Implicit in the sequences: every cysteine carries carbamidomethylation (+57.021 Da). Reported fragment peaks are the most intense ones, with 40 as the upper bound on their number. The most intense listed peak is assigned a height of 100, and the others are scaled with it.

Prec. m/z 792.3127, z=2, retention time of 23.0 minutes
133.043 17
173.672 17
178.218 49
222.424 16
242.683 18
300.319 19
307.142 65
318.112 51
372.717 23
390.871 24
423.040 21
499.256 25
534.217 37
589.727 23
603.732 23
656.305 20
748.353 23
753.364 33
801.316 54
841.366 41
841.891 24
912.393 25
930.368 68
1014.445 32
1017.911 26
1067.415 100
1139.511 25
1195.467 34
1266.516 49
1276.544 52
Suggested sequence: DAMAQHESSCEYR, probability 0.90
Modifications: only the fixed ones
Formula: C62H94N20O25S2
Error: -2.0 ppm
Matched intensity: 42%
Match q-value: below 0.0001
Source protein: 1-phosphatidylinositol 4,5-bisphosphate phosphodiesterase epsilon-1 (PLCE1, Q9P212)
Location: 676-688
Order not fixed by the main ion series: D1-M3, S8-R13
Peak identities: y(6) 801.316 | y(7) +E 930.368 | y(8) +H 1067.415 | y(8)++ 534.217 | y(9) +Q 1195.467 | y(10) +A 1266.516 | b(3) +DAM 318.112 | y(9)-NH3++ 589.727 | immonium C(cam) 133.043

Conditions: The analysed material came from Homo sapiens. Sample details: material: retinal pigment epithelium, organelle-enriched fraction; clinical group: early AMD (Minnesota Grading System stage 2). Digestion protease: trypsin. The instrument in this experiment was Orbitrap Fusion Lumos.